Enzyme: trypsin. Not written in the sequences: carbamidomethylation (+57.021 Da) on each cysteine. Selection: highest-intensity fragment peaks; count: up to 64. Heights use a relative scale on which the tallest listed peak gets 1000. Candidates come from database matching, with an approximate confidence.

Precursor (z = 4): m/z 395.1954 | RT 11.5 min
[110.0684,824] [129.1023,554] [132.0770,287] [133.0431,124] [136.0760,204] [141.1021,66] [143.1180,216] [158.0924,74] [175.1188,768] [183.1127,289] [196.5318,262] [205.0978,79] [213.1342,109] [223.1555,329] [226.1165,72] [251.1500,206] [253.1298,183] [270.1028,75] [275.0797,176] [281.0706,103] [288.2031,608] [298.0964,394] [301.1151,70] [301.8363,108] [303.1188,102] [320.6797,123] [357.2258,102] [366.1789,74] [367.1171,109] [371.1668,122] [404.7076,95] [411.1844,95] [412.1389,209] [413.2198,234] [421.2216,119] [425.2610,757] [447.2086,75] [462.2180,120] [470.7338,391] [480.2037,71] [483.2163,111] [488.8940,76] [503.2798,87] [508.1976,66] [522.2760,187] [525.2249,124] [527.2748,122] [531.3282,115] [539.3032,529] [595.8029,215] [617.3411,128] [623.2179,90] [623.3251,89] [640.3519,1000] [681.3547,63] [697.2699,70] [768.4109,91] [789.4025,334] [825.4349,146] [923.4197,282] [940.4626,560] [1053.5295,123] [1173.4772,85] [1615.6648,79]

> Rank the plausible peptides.
LNCHIDGQTNHLR
Posterior probability: 99%

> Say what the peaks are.
y(1) (175.1188) | y(2) (288.2031) | y(3) (425.2610) | y(3)++ (213.1342) | y(4) (539.3032) | y(5) (640.3519) | y(5)++ (320.6797) | y(6) (768.4109) | y(7) (825.4349) | y(7)++ (413.2198) | y(8) (940.4626) | y(8)++ (470.7338) | y(9)++ (527.2748) | y(10)++ (595.8029) | y(12)+++ (488.8940) | b(4) (525.2249) | y(1)-NH3 (158.0924) | y(4)-NH3 (522.2760) | y(5)-NH3 (623.3251) | y(7)-NH3++ (404.7076) | y(8)-NH3++ (462.2180) | b(4)-NH3 (508.1976) | internal-HI-CO (223.1555) | internal-HI (251.1500) | internal-CH-CO (270.1028) | internal-NC (275.0797) | internal-CH (298.0964) | internal-DGQ (301.1151) | internal-HID (366.1789) | internal-NCH (412.1389) | imm C(cam) (133.0431)

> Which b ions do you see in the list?
b4.

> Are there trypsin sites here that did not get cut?
Missed cleavages: none.

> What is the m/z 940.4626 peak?
m/z 940.4626 = y(8); the last 8 residues (DGQTNHLR), charge 1+.

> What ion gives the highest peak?
The peak at m/z 640.3519 belongs to y(5), i.e. the last 5 residues (TNHLR), charge 1+.